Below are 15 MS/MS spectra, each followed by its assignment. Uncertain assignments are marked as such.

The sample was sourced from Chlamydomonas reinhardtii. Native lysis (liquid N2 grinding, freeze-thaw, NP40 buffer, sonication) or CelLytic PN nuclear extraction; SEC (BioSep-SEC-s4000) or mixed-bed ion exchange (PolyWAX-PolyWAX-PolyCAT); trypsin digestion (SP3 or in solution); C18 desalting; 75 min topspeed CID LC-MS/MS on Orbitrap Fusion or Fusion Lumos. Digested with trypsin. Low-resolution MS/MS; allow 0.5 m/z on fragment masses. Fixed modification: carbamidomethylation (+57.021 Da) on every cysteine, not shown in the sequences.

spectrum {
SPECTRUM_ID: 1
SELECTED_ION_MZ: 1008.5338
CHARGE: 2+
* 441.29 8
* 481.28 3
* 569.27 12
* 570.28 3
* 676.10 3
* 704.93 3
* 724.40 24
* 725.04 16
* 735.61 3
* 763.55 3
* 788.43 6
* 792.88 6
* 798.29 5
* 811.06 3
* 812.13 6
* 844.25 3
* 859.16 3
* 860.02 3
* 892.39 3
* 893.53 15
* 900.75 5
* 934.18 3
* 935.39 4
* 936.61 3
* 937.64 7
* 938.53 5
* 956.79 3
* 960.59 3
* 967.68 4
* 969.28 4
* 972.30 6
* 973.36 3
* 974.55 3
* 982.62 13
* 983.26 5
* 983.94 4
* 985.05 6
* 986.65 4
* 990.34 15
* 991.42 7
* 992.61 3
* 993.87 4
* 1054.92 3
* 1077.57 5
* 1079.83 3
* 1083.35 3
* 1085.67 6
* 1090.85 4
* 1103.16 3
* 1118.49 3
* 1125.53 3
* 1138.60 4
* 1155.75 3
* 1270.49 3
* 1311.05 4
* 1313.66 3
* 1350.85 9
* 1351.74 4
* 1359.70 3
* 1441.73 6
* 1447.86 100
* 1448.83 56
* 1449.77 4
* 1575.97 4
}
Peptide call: GIQAAQPPPAAQQQAAGAGGVK 0.90
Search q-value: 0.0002
From protein: USP domain-containing protein (CHLRE_12g508250v5, A0A2K3D2Q9)
Taxon: Chlamydomonas reinhardtii
Peak labels:
1447.86: y16
1448.83: y16 iso1
724.40: y16++
569.27: b6
1350.85: y15
441.29: b5
1085.67: y12
1575.97: y17
1351.74: y15 iso1
763.55: b8
570.28: b6 iso1

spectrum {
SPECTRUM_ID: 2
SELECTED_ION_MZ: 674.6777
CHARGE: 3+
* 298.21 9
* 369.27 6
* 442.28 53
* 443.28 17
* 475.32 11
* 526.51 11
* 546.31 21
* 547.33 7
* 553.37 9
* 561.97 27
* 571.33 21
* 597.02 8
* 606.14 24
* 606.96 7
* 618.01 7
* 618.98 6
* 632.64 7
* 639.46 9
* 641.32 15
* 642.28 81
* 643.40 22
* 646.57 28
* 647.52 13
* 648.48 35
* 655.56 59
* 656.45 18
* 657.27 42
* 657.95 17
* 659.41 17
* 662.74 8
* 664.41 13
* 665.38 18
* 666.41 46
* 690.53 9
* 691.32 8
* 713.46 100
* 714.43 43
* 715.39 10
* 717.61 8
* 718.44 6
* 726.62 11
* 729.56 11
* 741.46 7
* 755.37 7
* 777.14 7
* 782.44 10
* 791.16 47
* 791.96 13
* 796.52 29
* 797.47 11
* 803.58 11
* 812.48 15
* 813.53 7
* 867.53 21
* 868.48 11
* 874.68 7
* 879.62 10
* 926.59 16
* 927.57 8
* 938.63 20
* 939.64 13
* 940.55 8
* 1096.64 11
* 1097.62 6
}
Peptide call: GKYSEVFEGVNVAAEPPTK 0.99
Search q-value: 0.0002
From protein: non-specific serine/threonine protein kinase (CHLRE_16g665600v5, A8JF80)
Taxon: Chlamydomonas reinhardtii
Peak labels:
713.46: y7
642.28: y6
655.56: b12++
442.28: y4
791.16: b15++
714.43: y7 iso1
606.14: b11++ or y12++
643.40: y6 iso1
571.33: y5
938.63: b18++
443.28: y4 iso1
926.59: y9
812.48: y8
664.41: b6
726.62: b14++
729.56: y14++
1096.64: b10
553.37: y5-H2O
927.57: y9 iso1
717.61: b14-H2O++
813.53: y8 iso1
1097.62: b10 iso1

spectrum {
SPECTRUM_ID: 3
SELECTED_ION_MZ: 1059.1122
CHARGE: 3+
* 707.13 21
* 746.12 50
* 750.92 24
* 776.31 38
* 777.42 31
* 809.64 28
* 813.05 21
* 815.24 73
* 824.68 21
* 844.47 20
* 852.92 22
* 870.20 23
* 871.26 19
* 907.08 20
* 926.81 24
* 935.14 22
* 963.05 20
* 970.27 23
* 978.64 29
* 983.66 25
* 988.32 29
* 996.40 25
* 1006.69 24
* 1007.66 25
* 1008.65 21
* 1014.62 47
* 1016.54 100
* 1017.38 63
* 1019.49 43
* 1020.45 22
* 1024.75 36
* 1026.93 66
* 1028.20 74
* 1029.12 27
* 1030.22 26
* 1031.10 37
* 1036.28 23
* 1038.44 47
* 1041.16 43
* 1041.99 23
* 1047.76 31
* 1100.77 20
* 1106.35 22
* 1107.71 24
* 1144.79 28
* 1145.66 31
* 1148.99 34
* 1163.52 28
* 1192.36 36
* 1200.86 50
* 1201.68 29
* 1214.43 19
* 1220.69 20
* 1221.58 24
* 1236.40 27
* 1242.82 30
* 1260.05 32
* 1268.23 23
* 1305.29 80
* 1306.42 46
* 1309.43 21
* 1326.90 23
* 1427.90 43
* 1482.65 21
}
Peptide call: HGQGQGQGHEQGPNGGGGGGGGSGGSGADASEAGWR 0.90
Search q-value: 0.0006
From protein: tRNA-intron lyase (CHLRE_14g630500v5, A0A2K3CYL8)
Taxon: Chlamydomonas reinhardtii
Peak labels:
1016.54: b10 or y25++
1200.86: b29++
1019.49: y10
776.31: y7
988.32: y24++ or a10
978.64: b23++
809.64: y28+++
1163.52: y12
1236.40: b30++
1107.71: b27++
1020.45: y10 iso1
935.14: b22++
1106.35: y11
707.13: b14++
1220.69: y13

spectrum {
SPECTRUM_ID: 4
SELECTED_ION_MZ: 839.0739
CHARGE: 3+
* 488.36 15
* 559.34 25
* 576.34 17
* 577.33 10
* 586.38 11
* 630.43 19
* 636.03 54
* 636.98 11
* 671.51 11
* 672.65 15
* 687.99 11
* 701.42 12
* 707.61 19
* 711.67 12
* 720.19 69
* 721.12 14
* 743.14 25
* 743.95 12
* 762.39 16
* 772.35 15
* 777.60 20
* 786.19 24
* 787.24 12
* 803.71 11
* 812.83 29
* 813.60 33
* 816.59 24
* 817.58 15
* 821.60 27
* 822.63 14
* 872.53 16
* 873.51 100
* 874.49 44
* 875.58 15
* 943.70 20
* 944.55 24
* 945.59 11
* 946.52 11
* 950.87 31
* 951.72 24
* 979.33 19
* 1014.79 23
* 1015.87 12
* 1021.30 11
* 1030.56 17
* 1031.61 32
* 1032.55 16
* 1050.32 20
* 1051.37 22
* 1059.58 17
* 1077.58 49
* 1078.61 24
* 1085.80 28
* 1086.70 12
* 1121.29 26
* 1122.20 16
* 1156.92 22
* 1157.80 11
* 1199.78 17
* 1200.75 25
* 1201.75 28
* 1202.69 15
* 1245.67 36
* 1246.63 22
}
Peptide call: AAAPSATTTSSMPAPAASAGDAAAAAAAGK 0.90
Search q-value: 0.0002
From protein: Uncharacterized protein (CHLRE_12g494100v5, A0A2K3D1T9)
Taxon: Chlamydomonas reinhardtii
Peak labels:
873.51: y11
720.19: y18++
636.03: y16++
1077.58: b12
874.49: y11 iso1
1245.67: b14
1031.61: y13
1085.80: b26++
1121.29: b27++
743.14: b17++
559.34: y7
816.59: y10
1078.61: b12 iso1
944.55: y12
1014.79: b24++
1156.92: b28++
1246.63: b14 iso1
1050.32: b25++
943.70: b22++
707.61: b16++
630.43: y8
979.33: b23++
1059.58: y25++ or b12-H2O
1032.55: y13 iso1
872.53: y21++
817.58: y10 iso1
488.36: y6
701.42: y9
946.52: b11
945.59: y12 iso1
671.51: y17++ or b8

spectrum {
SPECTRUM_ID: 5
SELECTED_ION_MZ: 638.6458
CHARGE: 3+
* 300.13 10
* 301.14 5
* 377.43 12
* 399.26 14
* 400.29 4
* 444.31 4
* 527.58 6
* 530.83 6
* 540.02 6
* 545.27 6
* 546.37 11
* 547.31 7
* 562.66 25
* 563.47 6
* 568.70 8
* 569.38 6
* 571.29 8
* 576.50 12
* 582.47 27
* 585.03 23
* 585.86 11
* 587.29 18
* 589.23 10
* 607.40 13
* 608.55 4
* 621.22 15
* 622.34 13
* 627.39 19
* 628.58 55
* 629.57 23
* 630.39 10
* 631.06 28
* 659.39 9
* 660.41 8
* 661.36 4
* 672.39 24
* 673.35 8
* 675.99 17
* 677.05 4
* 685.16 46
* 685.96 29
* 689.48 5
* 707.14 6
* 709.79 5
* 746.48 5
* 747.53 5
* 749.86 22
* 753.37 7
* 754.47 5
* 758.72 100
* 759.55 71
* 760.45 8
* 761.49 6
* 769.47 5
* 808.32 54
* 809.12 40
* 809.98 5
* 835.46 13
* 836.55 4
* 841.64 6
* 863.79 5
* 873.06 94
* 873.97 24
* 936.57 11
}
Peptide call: GLEVFLSDSNVPGEGEHK 0.90
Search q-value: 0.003
From protein: Uncharacterized protein (CHLRE_16g679900v5, A0A2K3CV53)
Taxon: Chlamydomonas reinhardtii
Peak labels:
758.72: y14++
628.58: y12++
808.32: y15++
685.16: y13++
585.03: y11++
675.99: y13-H2O++
399.26: b4
835.46: y8-NH3
377.43: y7++
546.37: b5
300.13: b3
659.39: b6
753.37: y7
746.48: b7
836.55: y8-NH3 iso1
400.29: b4 iso1

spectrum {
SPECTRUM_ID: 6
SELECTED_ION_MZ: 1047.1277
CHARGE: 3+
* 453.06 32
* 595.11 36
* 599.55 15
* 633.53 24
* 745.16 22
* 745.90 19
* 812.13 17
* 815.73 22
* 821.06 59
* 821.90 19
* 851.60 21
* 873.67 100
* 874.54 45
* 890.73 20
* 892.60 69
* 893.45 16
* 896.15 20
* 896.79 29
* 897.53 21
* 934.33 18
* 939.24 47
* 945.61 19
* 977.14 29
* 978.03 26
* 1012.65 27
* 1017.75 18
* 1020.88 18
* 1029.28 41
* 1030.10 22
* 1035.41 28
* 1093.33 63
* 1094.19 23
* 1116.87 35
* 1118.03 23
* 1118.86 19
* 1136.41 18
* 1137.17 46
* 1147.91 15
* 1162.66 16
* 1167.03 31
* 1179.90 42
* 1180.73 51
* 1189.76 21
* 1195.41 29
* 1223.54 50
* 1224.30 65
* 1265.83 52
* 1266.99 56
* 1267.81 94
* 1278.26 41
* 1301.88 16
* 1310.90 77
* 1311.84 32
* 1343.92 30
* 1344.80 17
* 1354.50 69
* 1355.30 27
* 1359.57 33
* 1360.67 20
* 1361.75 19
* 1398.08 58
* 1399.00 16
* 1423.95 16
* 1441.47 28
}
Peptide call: GGGSSSSSSSSSSGSSSSSASSYSGPAHSYPLLR 0.90
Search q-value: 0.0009
From protein: Uncharacterized protein (CHLRE_07g356900v5, A0A2K3DLN9)
Taxon: Chlamydomonas reinhardtii
Peak labels:
1310.90: y27++
1354.50: y28++
1093.33: y22++
1398.08: y29++
1266.99: y26++
1223.54: y25++
1179.90: y24++
1441.47: y30++
890.73: y17++ or b22++
934.33: y18++
1136.41: y23++
1020.88: y20++
599.55: y11++

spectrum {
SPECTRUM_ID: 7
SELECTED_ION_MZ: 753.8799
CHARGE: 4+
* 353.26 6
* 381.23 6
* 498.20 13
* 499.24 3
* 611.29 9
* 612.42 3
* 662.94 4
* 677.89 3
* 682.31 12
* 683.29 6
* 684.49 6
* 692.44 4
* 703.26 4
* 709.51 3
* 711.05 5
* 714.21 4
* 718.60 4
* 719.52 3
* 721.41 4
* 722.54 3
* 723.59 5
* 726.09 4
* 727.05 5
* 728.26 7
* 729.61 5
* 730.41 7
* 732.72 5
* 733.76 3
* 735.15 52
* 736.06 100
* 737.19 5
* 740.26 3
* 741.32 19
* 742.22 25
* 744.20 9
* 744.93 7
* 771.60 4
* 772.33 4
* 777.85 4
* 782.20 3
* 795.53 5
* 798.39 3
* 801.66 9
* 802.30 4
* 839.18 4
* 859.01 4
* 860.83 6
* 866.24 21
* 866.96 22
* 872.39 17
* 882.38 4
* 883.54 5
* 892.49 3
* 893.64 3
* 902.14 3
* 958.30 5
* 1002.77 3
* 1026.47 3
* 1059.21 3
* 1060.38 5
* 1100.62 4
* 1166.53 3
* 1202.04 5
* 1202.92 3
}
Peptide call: ELGVPIIMHDYLTGGFTANTSLAIYCR 0.90
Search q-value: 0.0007
From protein: Ribulose bisphosphate carboxylase large chain (rbcL, P00877)
Taxon: Chlamydomonas reinhardtii
Peak labels:
742.22: b13++
866.24: y23-H2O+++
872.39: b16++ or y23+++
498.20: y3
682.31: y5
611.29: y4
381.23: b4-H2O
683.29: y5 iso1
795.53: y6
882.38: y7
612.42: y4 iso1
499.24: y3 iso1

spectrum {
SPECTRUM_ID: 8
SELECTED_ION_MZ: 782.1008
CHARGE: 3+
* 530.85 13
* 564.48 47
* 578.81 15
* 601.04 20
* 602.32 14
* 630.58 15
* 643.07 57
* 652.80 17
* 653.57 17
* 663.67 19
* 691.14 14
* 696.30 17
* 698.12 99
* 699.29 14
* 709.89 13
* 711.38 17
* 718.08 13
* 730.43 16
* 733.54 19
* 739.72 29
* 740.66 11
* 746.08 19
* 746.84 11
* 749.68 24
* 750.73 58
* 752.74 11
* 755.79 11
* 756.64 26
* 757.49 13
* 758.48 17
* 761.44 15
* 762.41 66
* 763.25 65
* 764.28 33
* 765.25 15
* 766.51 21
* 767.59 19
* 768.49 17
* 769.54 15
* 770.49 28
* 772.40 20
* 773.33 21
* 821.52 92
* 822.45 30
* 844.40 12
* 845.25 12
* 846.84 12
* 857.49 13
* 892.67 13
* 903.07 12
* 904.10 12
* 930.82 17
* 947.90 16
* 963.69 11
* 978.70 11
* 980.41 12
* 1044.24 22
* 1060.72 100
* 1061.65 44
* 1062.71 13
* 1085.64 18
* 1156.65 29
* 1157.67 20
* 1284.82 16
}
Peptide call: KEEAAKAEEVAKPAAPAPAPVAAK 0.99
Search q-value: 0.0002
From protein: Uncharacterized protein (CHLRE_11g478800v5, A0A2K3D8I4)
Taxon: Chlamydomonas reinhardtii
Peak labels:
1060.72: y12
821.52: y9
762.41: b15++
643.07: b12++
1061.65: y12 iso1
822.45: y9 iso1
1156.65: b11
1044.24: y22++
1157.67: b11 iso1
1085.64: b10
930.82: b19++
711.38: b7-NH3
1284.82: b12
578.81: b11++
630.58: y14++
857.49: b8
892.67: y10
530.85: y12++
846.84: b17++
963.69: y11

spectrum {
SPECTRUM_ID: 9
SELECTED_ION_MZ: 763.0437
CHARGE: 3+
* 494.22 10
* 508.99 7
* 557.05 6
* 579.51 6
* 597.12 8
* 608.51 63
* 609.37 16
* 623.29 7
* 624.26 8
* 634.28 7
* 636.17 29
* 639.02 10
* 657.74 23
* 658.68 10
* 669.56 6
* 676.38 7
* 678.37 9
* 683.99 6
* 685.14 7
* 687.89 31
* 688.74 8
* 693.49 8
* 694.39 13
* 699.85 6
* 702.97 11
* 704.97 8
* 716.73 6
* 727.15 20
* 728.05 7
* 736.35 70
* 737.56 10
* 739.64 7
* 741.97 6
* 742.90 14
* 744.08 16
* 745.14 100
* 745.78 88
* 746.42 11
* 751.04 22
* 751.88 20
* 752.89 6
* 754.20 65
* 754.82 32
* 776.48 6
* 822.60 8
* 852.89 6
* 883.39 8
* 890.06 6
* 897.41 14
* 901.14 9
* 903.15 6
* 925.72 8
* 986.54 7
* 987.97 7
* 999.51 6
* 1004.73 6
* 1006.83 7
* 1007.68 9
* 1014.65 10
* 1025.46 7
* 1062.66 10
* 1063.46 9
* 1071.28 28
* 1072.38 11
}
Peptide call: CNYAGKPVITATQM[Oxidation]LESM[Oxidation]IK 0.99
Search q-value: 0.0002
From protein: Pyruvate kinase (CHLRE_12g533550v5, A8IVR6)
Taxon: Chlamydomonas reinhardtii
Peak labels:
736.35: y6
1071.28: b19++
897.41: b16++
702.97: b13++
494.22: y4
1014.65: b18++
639.02: b12++
883.39: y7
623.29: y5
776.48: b14++
890.06: y16++

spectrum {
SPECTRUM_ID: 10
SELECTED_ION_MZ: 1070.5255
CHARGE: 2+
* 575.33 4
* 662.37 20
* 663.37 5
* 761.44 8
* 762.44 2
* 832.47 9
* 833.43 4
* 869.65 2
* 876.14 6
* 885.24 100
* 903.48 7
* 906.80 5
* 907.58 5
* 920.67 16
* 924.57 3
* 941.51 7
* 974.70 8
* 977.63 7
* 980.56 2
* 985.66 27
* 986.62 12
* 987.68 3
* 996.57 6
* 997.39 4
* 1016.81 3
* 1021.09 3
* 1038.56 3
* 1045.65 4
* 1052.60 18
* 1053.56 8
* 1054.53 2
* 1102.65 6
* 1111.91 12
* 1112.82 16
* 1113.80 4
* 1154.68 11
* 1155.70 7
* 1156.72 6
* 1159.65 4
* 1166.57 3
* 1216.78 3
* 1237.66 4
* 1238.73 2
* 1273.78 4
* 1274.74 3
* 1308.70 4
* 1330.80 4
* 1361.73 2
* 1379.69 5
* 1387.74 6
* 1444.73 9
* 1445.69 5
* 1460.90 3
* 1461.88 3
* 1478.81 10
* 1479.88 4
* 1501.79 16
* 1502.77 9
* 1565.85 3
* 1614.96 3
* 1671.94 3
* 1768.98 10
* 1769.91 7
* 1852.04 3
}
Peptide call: VSNAPGLGGGGGGGGAAAAVSGSAAGGR 0.99
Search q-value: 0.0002
From protein: PX domain-containing protein (CHLRE_10g462300v5, A0A2K3DBZ6)
Taxon: Chlamydomonas reinhardtii
Peak labels:
885.24: y24++
662.37: y8
920.67: y25++
1501.79: y21
1768.98: y24
1478.81: b20
1502.77: y21 iso1
832.47: y10
1444.73: y20
974.70: y12
761.44: y9
903.48: y11
977.63: y26++
1769.91: y24 iso1
1387.74: y19
1102.65: y14
907.58: b12-NH3
1379.69: b19
663.37: y8 iso1
1445.69: y20 iso1
575.33: y7
1237.66: b17
1479.88: b20 iso1
1308.70: b18
1273.78: y17
1159.65: y15
1045.65: y13
833.43: y10 iso1
1330.80: y18
1038.56: b14
1021.09: y27++
924.57: b12
1166.57: b16
1274.74: y17 iso1
1216.78: y16
1614.96: y22
1565.85: b21
1852.04: b25
1460.90: b20-H2O
1671.94: y23
1361.73: b19-H2O
762.44: y9 iso1
1238.73: b17 iso1

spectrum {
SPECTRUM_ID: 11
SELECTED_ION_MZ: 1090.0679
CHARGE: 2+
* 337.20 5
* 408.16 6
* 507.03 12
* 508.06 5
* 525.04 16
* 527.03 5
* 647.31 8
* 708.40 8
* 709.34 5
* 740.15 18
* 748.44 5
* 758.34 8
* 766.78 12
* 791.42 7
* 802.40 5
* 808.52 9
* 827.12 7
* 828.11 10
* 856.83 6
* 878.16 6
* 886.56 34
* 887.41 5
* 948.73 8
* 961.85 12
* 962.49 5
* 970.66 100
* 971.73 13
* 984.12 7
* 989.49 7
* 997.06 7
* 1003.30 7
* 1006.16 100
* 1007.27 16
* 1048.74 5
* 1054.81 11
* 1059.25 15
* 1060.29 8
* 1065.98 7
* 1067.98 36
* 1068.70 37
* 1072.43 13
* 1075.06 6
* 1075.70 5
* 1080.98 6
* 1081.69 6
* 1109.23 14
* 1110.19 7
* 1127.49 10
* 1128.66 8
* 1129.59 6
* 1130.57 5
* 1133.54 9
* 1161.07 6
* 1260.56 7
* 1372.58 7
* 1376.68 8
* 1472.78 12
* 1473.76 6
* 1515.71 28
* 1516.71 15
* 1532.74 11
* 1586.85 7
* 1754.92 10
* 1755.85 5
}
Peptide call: APAPAPAAPTGPSSPTPGPRPER 0.90
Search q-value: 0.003
From protein: dihydrolipoyllysine-residue succinyltransferase (CHLRE_07g343700v5, A8ITS8)
Taxon: Chlamydomonas reinhardtii
Peak labels:
970.66: y20++
1006.16: y21++
1068.70: b13-H2O
886.56: y18++
1515.71: y15-NH3
1516.71: y15-NH3 iso1
766.78: y15++
1532.74: y15
1054.81: y22++
1754.92: y18-NH3
808.52: y7
647.31: b8
997.06: y21-H2O++
1260.56: y12-NH3
791.42: y7-NH3
1586.85: y16-NH3
989.49: y9-NH3
408.16: b5
1080.98: precursor-H2O++
1755.85: y18-NH3 iso1
802.40: y16++
337.20: b4

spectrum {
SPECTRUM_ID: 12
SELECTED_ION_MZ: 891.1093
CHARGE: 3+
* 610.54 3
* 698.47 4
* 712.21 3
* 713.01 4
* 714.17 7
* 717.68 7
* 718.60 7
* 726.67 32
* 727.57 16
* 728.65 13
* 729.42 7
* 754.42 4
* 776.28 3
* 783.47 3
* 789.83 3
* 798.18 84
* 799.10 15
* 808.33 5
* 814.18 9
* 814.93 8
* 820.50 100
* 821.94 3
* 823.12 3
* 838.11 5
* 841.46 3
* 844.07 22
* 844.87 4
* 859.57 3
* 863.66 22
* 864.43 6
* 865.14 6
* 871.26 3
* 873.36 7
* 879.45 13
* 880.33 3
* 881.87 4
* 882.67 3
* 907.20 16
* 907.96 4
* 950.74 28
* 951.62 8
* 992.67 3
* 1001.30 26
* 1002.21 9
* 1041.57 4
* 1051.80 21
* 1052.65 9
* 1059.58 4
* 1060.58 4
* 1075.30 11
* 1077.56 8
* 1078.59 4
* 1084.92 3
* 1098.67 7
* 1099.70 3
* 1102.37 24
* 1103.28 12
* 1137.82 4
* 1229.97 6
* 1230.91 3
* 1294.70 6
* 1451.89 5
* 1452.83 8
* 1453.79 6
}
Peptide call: AAAPSATTTSSMPAPAASAGDAAAAAAAGKR 0.90
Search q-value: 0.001
From protein: Uncharacterized protein (CHLRE_12g494100v5, A0A2K3D1T9)
Taxon: Chlamydomonas reinhardtii
Peak labels:
820.50: y28+++
798.18: y19++
950.74: y22++
1001.30: y23++
1102.37: y25++
844.07: y29+++
863.66: y20++
1051.80: y24++
907.20: y21++
1077.56: b12
1078.59: b12 iso1
754.42: b9-H2O
859.57: b10
821.94: b19++

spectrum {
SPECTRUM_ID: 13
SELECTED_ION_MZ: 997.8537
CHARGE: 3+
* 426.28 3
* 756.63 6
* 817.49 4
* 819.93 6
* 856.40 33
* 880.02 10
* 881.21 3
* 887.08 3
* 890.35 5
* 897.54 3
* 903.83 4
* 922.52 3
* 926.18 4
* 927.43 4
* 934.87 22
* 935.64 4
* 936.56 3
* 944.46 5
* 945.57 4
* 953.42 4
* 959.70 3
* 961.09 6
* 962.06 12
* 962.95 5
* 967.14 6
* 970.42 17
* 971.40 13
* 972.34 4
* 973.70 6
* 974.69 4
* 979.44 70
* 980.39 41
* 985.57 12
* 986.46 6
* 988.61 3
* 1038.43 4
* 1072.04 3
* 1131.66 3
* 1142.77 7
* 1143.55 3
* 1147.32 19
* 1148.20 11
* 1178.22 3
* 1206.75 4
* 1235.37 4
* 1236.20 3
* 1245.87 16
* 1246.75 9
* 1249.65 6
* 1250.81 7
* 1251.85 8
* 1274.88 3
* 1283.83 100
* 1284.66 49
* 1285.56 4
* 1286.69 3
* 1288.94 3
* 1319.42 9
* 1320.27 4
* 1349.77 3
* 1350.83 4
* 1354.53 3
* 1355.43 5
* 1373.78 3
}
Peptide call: LAVAAPGGAGGAAASELGAGMLRPLCDALTPR 0.90
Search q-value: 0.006
From protein: Uncharacterized protein (CHLRE_14g615450v5, A0A2K3CXJ4)
Taxon: Chlamydomonas reinhardtii
Peak labels:
1283.83: y27++
979.44: y18++
856.40: y27+++
970.42: y18-H2O++ or y18-NH3++
880.02: y28+++
1319.42: y28++
1142.77: y23++
1206.75: y25++
1178.22: y24++
426.28: b5

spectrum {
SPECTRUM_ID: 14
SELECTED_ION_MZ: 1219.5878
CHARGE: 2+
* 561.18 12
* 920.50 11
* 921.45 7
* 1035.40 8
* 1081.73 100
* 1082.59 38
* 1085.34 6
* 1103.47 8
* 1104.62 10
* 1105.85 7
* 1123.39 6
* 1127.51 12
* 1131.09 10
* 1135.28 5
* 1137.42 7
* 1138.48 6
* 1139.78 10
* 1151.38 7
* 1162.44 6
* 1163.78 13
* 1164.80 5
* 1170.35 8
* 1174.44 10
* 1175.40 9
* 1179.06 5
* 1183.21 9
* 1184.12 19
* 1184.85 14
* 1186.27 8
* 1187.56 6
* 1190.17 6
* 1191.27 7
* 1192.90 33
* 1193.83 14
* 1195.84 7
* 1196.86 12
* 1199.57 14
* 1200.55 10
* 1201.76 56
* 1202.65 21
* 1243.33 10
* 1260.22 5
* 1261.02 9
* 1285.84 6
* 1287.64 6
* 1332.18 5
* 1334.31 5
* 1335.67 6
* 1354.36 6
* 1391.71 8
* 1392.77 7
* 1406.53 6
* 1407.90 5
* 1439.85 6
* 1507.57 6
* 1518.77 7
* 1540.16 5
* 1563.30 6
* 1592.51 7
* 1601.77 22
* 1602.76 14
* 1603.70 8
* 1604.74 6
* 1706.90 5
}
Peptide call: LYPGGSFDPLGLADDPDTFAELK 0.65 / something else 0.35
Peak labels:
1081.73: y21++
1601.77: y15
1602.76: y15 iso1
1199.57: b12-H2O
920.50: y8
1104.62: b11
1200.55: b12-H2O iso1
1391.71: y13
1035.40: y9
1518.77: b15
1392.77: y13 iso1
921.45: y8 iso1

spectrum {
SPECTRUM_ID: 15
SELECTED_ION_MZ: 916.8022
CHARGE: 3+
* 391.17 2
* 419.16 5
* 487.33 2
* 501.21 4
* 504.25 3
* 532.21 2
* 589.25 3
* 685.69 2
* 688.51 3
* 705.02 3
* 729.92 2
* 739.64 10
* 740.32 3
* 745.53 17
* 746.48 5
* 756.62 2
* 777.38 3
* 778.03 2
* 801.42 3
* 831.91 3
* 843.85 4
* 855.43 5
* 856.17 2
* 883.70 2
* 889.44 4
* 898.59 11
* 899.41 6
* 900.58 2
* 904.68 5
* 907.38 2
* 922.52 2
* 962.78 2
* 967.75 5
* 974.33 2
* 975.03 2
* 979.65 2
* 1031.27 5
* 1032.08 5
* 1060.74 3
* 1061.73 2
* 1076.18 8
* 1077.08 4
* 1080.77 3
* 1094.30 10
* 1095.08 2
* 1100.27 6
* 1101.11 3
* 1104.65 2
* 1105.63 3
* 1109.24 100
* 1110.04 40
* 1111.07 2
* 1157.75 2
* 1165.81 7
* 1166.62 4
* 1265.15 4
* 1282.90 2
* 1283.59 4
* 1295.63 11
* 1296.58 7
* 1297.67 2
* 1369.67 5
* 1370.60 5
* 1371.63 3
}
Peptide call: ALAYIPGEGHNLQEHSMVLVSGNGVR 0.90
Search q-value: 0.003
From protein: Ribosomal protein S12, mitochondrial (CHLRE_02g144400v5, A0A2K3E3W6)
Taxon: Chlamydomonas reinhardtii
Peak labels:
1109.24: y21++
1165.81: y22++
419.16: b4
967.75: y18++
1032.08: y19++
1105.63: b11-H2O
589.25: y6
801.42: y8
1080.77: b20++
1060.74: y20++
532.21: b5